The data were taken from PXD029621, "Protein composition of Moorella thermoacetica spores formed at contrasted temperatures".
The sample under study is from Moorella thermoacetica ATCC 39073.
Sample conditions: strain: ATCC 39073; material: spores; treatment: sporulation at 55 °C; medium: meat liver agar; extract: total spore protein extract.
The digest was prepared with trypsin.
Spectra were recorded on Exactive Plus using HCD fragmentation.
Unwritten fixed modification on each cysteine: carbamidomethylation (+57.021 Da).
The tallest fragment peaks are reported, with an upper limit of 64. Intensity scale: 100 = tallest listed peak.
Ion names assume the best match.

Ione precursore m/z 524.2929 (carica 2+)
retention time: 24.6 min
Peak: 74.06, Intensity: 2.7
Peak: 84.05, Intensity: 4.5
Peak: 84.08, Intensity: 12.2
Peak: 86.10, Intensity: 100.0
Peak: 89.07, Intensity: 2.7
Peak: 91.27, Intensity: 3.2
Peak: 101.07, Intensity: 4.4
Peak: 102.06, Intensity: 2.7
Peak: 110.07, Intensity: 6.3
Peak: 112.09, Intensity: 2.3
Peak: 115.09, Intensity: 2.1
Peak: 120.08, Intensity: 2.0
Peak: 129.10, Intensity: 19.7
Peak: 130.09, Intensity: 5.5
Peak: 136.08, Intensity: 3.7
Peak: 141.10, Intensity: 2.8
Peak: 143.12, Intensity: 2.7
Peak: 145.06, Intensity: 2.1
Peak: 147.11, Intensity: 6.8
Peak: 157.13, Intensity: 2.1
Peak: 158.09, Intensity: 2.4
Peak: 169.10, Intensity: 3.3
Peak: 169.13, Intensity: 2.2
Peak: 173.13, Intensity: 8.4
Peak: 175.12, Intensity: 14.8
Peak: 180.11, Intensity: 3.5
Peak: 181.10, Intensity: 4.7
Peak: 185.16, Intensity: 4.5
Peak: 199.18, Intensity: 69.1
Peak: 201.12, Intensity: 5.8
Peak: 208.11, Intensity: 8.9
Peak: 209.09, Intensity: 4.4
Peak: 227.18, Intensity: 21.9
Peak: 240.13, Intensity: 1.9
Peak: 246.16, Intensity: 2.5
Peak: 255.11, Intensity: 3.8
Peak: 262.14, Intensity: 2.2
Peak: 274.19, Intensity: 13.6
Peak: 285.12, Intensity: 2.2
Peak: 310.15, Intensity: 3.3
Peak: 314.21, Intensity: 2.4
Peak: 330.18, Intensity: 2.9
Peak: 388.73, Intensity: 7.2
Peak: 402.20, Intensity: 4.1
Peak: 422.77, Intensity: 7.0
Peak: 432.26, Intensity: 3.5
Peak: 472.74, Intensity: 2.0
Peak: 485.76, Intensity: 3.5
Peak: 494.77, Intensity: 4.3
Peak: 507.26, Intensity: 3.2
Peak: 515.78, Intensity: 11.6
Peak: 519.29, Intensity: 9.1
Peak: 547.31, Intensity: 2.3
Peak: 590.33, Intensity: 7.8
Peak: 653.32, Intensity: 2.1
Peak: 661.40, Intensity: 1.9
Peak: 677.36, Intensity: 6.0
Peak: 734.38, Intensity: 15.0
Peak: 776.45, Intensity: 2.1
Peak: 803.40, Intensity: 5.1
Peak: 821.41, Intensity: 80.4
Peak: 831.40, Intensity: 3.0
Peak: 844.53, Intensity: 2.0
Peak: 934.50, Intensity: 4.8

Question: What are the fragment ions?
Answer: 86.10 is immonium L/I | 112.09 is immonium R-NH3 | 145.06 is int(SG) | 158.09 is y1-NH3 | 173.13 is int(LS-CO) | 175.12 is y1 | 199.18 is a2 | 201.12 is int(LS) | 227.18 is b2 | 246.16 is y2 | 314.21 is b3 | 330.18 is y7-H2O++ | 402.20 is y9-H2O++ | 432.26 is y4 | 515.78 is prec-NH3++ | 519.29 is y5 | 590.33 is y6 | 677.36 is y7 | 734.38 is y8 | 803.40 is y9-H2O | 821.41 is y9 | 934.50 is y10

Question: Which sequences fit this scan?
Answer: LLSGSASSVAR
Estimated confidence: very strong, 99%
Other candidates: -

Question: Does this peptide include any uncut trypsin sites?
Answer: There are none.

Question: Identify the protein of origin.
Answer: DNA repair protein RecN (Moth_1507, Q2RIC3), residues 534 to 544 (other genes whose proteins hold it: 1).

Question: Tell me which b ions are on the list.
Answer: b2 and b3.